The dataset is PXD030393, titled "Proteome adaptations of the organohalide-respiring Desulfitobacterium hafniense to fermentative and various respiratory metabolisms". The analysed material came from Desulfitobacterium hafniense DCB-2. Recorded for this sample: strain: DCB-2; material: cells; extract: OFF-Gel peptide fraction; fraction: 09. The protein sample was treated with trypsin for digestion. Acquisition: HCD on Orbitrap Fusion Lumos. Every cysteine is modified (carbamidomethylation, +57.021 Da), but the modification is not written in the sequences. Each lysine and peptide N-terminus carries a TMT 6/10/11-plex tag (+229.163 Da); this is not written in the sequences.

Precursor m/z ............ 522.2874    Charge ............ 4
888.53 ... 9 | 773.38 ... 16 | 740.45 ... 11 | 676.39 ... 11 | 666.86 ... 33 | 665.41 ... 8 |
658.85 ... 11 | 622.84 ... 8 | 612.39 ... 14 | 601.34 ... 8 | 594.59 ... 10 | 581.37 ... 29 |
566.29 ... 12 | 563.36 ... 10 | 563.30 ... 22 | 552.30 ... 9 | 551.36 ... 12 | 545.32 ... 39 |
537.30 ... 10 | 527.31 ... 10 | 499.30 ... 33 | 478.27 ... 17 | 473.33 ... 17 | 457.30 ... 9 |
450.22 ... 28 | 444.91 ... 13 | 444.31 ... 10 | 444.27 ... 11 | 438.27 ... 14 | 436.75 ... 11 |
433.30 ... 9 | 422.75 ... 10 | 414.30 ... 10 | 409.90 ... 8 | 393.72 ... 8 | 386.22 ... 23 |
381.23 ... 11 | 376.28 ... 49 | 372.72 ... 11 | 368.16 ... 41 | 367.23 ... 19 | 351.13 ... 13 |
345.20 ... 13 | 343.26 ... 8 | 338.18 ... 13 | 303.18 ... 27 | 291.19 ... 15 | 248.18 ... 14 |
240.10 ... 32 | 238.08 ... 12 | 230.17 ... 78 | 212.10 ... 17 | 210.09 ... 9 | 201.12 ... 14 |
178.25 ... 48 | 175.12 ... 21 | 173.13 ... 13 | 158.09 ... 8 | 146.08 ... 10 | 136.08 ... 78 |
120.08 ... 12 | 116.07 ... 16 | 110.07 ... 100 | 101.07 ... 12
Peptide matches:
1. HAYGDIYKNVEYR: near certain
Modifications: only the fixed ones
Chemical formula: C90[13C]8H146N22[15N]2O26
Theoretical neutral mass: 2085.1049 Da
Error: +7.5 ppm
Explained intensity: 30%
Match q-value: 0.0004
Protein: Isocitrate dehydrogenase [NADP] (Dhaf_1523, B8FP50)
Residues: 133-145
Protein's organism: Desulfitobacterium hafniense
Labelled peaks:
888.53 ... 9 ? | 773.38 ... 16 b5 | 740.45 ... 11 ? | 676.39 ... 11 ? | 666.86 ... 33 ? | 665.41 ... 8 ? |
658.85 ... 11 ? | 622.84 ... 8 ? | 612.39 ... 14 ? | 601.34 ... 8 b3 | 594.59 ... 10 ? | 581.37 ... 29 ? |
566.29 ... 12 y4 | 563.36 ... 10 ? | 563.30 ... 22 ? | 552.30 ... 9 ? | 551.36 ... 12 ? | 545.32 ... 39 ? |
537.30 ... 10 ? | 527.31 ... 10 ? | 499.30 ... 33 ? | 478.27 ... 17 ? | 473.33 ... 17 ? | 457.30 ... 9 ? |
450.22 ... 28 ? | 444.91 ... 13 ? | 444.31 ... 10 ? | 444.27 ... 11 ? | 438.27 ... 14 b2 | 436.75 ... 11 ? |
433.30 ... 9 ? | 422.75 ... 10 ? | 414.30 ... 10 ? | 409.90 ... 8 ? | 393.72 ... 8 ? | 386.22 ... 23 ? |
381.23 ... 11 ? | 376.28 ... 49 ? | 372.72 ... 11 ? | 368.16 ... 41 ? | 367.23 ... 19 b1 | 351.13 ... 13 ? |
345.20 ... 13 ? | 343.26 ... 8 ? | 338.18 ... 13 y2 | 303.18 ... 27 ? | 291.19 ... 15 ? | 248.18 ... 14 ? |
240.10 ... 32 ? | 238.08 ... 12 ? | 230.17 ... 78 intact tag | 212.10 ... 17 ? | 210.09 ... 9 ? | 201.12 ... 14 ? |
178.25 ... 48 ? | 175.12 ... 21 y1 | 173.13 ... 13 ? | 158.09 ... 8 y1-NH3 | 146.08 ... 10 ? | 136.08 ... 78 Y immonium |
120.08 ... 12 ? | 116.07 ... 16 ? | 110.07 ... 100 H immonium | 101.07 ... 12 ?